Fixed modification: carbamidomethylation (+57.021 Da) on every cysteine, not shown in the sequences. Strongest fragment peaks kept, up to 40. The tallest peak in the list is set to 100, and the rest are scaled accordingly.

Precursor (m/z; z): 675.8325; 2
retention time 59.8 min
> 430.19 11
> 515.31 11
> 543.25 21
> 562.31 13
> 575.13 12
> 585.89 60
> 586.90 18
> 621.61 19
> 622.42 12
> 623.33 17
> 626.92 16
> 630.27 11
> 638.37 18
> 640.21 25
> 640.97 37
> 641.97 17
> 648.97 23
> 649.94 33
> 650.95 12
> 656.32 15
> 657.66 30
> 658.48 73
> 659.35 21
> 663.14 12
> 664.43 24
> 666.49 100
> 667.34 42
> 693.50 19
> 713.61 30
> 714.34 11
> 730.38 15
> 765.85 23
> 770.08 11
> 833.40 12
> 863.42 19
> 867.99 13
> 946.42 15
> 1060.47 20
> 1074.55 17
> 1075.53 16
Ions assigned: 562.31: y(6) | 693.50: y(7) | 863.42: y(9) | 658.48: b(7) | 1060.47: b(11) | 666.49: parent-18^2 | 659.35: b(7) 13C
Peptide: SASLEAVMEAASGK [90%]
Modified residues: none; Molecular formula: C55H95N15O22S; Error: +0.6 ppm; Explained intensity: 29%; Measured neutral mass: 1349.650 Da; Order not shown by the fragments: S1-E5, A6-V7, E9-A11, S12-K14

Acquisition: The protease used was trypsin. The method of fragmentation was CID. Fragment masses are of low resolution, good to about 0.5 m/z.